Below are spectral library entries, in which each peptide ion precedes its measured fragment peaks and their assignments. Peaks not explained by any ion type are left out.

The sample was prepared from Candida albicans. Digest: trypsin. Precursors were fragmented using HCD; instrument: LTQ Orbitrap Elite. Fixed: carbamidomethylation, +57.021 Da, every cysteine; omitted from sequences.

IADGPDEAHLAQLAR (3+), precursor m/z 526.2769
<peaks>
101.0721; 0.04 imm Q
102.0559; 0.06 imm E
110.0723; 0.14 imm H
127.0874; 0.05 int GP-CO
155.0826; 0.05 int GP
157.1345; 1.00 a(2)
158.0933; 0.04 y(1)-NH3
159.0775; 0.04 int AD-CO
175.1201; 0.24 y(1)
185.1296; 0.30 b(2)
187.0730; 0.04 int AD
209.1053; 0.04 int AH
213.0880; 0.08 int PD
244.0945; 0.19 int ADG
246.1567; 0.06 y(2)
251.1517; 0.05 int HL
270.1097; 0.10 int DGP
300.1577; 0.04 b(3)
313.1884; 0.04 int LAQ
322.1879; 0.03 int AHL
342.1311; 0.05 int PDE
359.2421; 0.05 y(3)
413.1714; 0.04 int PDEA
440.2630; 0.04 y(8) 2+
487.3030; 0.09 y(4)
495.7790; 0.05 y(9)-H2O 2+
504.7864; 0.03 y(9) 2+
558.3397; 0.31 y(5)
610.8267; 0.13 y(11) 2+
639.3367; 0.27 y(12) 2+
671.4236; 0.30 y(6)
687.8477; 0.03 y(13)-H2O 2+
688.3465; 0.04 y(13)-H2O 2+ isotope
696.8521; 0.14 y(13) 2+
732.3701; 0.08 y(14) 2+
808.4918; 0.30 y(7)
879.5224; 0.18 y(8)
1008.5642; 0.04 y(9)
1123.5883; 0.05 y(10)
</peaks>
How sure: 99%

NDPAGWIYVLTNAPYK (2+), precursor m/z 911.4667
<peaks>
129.1037; 0.57 y(1)-H2O
130.0874; 0.35 y(1)-NH3
136.0768; 0.78 imm Y
147.1139; 0.50 y(1)
159.0928; 1.00 imm W
202.0841; 0.16 a(2)
226.1203; 0.61 int PAG
230.0781; 0.24 b(2)
284.1263; 0.19 int DPA
327.1328; 0.27 b(3)
407.2316; 0.67 y(3)
412.2007; 0.47 int PAGW
455.1934; 0.18 b(5)
478.2677; 0.18 y(4)
525.2873; 0.21 int PAGWI
592.3154; 0.15 y(5)
641.2734; 0.22 b(6)
693.3629; 0.39 y(6)
806.4548; 0.32 y(7)
905.5089; 0.30 y(8)
1068.5813; 0.66 y(9)
1181.6621; 0.36 y(10)
1424.7467; 0.29 y(12)
</peaks>
How sure: 99%

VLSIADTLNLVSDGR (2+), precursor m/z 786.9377
<peaks>
158.0935; 0.10 y(1)-NH3
175.1202; 0.35 y(1)
185.1662; 1.00 a(2)
213.1612; 0.87 b(2)
232.1421; 0.72 y(2)
282.1829; 0.70 b(3)-H2O
288.1216; 0.10 int ADT
300.1576; 0.15 int IAD
300.1936; 0.49 b(3)
395.2666; 0.11 b(4)-H2O
434.2029; 0.42 y(4)
533.2722; 0.29 y(5)
646.3570; 0.17 y(6)
760.3992; 0.52 y(7)
873.4852; 0.29 y(8)
974.5344; 0.47 y(9)
1089.5613; 0.78 y(10)
1142.5861; 0.10 y(11)-H2O
1160.5991; 1.00 y(11)
1360.7081; 0.75 y(13)
</peaks>
How sure: 99%

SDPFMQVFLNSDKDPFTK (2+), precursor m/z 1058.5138
<peaks>
101.0719; 0.14 imm Q
104.0540; 0.10 imm M
120.0814; 0.53 imm F
129.1032; 0.53 y(1)-H2O
130.0874; 0.22 y(1)-NH3
147.1136; 0.31 y(1)
203.0676; 0.09 b(2)
248.1627; 0.35 y(2)
300.1217; 0.32 b(3)
359.1767; 0.08 int MQV
376.1711; 0.23 int PFM
395.2322; 0.12 y(3)
419.1950; 0.21 a(4)
447.1922; 0.28 b(4)
474.2740; 0.12 y(4)-H2O
492.2857; 1.00 y(4)
504.2293; 0.42 int PFMQ
578.2319; 0.24 b(5)
603.3007; 0.27 int PFMQV
607.3107; 0.14 y(5)
706.2931; 0.26 b(6)
735.4062; 0.13 y(6)
787.3564; 0.09 b(7)-H2O
805.3572; 0.22 b(7)
850.4306; 0.12 y(7)
900.4449; 0.09 y(15)-NH3 2+
919.4461; 0.16 y(8)-H2O
937.4708; 0.13 y(8)
952.4313; 0.12 b(8)
957.4752; 0.20 y(16) 2+
1047.5126; 0.11 b(9)-H2O
1051.5111; 0.31 y(9)
1164.5847; 0.26 y(10)
1179.5621; 0.09 b(10)
1294.6497; 0.11 y(11)-NH3
1311.6587; 0.41 y(11)
1410.7147; 0.23 y(12)
1538.7782; 0.15 y(13)
</peaks>
How sure: 99%